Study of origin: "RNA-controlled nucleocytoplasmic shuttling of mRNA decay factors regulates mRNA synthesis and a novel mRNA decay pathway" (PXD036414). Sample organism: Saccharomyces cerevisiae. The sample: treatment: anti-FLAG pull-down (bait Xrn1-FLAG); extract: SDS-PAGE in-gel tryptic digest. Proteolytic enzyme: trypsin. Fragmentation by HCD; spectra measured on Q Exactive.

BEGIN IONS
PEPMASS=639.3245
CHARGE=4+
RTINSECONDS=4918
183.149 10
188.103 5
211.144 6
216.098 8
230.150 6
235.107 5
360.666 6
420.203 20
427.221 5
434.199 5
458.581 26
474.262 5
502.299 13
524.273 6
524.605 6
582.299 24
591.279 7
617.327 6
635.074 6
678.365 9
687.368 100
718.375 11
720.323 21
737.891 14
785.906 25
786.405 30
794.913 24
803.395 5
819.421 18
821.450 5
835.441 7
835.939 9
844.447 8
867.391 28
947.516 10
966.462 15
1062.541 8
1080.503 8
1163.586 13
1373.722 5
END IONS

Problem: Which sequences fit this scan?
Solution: TKEVM[Oxidation]DFVNTPLTDKTTDEVVR 0.99

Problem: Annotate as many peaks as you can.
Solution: 687.368 is y12^2+, 786.405 is y14-NH3^2+, 867.391 is b7, 458.581 is y12^3+, 785.906 is y14-H2O^2+, 794.913 is y14^2+, 582.299 is y10^2+, 720.323 is b6, 819.421 is y7, 966.462 is b8, 737.891 is y13^2+, 1163.586 is y10, 502.299 is y4, 718.375 is y6, 183.149 is int. PL-CO, 947.516 is y8, 678.365 is y12-H2O^2+, 835.939 is y15-NH3^2+, 844.447 is y15^2+, 1080.503 is b9, 1062.541 is y9, 216.098 is int. NT, 591.279 is b10^2+, 835.441 is y15-H2O^2+, 617.327 is y5, 211.144 is int. PL, 230.150 is b2, 360.666 is b6^2+, 427.221 is int. PLTD, 474.262 is y8^2+, 188.103 is int. NT-CO, 434.199 is b7^2+, 803.395 is b7-CH4SO, 1373.722 is y12

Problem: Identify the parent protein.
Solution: RNA polymerase-associated protein RTF1 (RTF1, P53064), residues 362 to 383.